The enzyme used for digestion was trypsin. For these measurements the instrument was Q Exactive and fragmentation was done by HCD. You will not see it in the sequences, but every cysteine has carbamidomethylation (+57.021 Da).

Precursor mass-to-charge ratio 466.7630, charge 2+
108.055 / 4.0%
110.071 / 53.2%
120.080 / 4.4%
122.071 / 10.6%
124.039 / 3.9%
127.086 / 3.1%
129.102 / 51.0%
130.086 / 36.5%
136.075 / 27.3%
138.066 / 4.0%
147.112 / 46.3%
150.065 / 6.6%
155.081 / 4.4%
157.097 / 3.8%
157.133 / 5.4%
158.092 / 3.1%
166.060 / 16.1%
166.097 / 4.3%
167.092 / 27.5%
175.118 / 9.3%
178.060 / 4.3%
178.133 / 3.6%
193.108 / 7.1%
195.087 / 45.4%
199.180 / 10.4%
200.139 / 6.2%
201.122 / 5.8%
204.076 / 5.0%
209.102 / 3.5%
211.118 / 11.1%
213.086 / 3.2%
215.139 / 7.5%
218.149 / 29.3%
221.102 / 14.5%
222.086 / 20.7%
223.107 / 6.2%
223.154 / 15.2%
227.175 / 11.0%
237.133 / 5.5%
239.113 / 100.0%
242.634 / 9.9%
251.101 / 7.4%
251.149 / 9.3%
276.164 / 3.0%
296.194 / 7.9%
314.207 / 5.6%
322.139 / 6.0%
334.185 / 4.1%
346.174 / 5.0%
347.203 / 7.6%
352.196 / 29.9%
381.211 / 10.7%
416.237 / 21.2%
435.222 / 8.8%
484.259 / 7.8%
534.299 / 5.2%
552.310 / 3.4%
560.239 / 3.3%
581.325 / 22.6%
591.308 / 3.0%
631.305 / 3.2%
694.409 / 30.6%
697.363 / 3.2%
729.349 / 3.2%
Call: THIISYAK - 99%
Modifications: none | Monoisotopic mass: 931.5127 Da | Mass error: -1.4 ppm | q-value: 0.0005 | Neutral mass: 931.511 Da | Order not fixed by the main ion series: I4-S5
Matched peaks:
ion	m/z
imm H	110.071
y1-H2O	129.102
y1-NH3	130.086
imm Y	136.075
y1	147.112
internal II-CO	199.180
y2-H2O	200.139
y2-NH3	201.122
a2	211.118
y2	218.149
b2-H2O	221.102
internal SY-CO	223.107
internal HI-CO	223.154
internal II	227.175
b2	239.113
internal SY	251.101
internal HI	251.149
internal IIS-H2O	296.194
internal IIS	314.207
internal SYA	322.139
b3-H2O	334.185
b3	352.196
y3	381.211
y7 2+	416.237
internal ISYA	435.222
b5-H2O	534.299
b5	552.310
y5	581.325
y6	694.409
b6-H2O	697.363